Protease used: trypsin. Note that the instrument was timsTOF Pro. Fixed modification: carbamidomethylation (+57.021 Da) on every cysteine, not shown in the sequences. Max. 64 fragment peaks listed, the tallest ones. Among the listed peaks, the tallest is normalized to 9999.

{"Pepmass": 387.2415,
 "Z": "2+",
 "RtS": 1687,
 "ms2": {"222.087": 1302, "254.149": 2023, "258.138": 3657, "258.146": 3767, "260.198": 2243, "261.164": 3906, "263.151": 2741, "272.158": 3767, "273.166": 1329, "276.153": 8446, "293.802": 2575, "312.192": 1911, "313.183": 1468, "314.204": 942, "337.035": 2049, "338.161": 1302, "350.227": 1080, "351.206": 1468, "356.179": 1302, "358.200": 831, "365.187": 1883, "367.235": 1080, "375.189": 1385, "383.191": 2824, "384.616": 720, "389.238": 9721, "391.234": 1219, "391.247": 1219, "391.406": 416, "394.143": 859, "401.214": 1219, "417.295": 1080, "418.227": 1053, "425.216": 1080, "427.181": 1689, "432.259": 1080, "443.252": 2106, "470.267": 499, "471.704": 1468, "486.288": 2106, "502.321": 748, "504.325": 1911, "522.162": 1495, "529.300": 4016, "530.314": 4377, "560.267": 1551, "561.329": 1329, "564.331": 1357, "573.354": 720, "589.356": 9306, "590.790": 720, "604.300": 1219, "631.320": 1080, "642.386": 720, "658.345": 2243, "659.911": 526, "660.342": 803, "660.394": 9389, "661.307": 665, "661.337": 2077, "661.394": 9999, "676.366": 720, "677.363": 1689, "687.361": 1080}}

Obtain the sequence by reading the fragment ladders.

Precursor (2+) at m/z 387.2415: neutral mass 772.468 Da.

Stepping through the y ions from the C-terminus, beginning from water plus a proton (19.018):
y2 276.153: +257.135 = a gap consistent with A + W, or E + K, or R + T
y3 389.238: +113.085 = L/I
y4 502.321: +113.083 = L/I
y5 589.356: +87.035 = S
y6 660.394: +71.038 = A
Interval from the last y ion to the full peptide (MH+): 113.08 = L/I

That gives LASLL<257.135>; these steps do not settle the rest. Each L may be isoleucine.

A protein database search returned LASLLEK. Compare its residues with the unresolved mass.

EK weighs 257.138, for the gap of 257.135.
Total: 772.469 Da calculated, 772.468 Da from the precursor.

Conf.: 99%
Explained peaks: 254.15 b3-H2O, 258.15 y2-H2O, 272.16 b3, 276.15 y2, 314.20 int SLL, 367.24 b4-H2O, 389.24 y3, 502.32 y4, 589.36 y5, 642.39 y6-H2O, 660.39 y6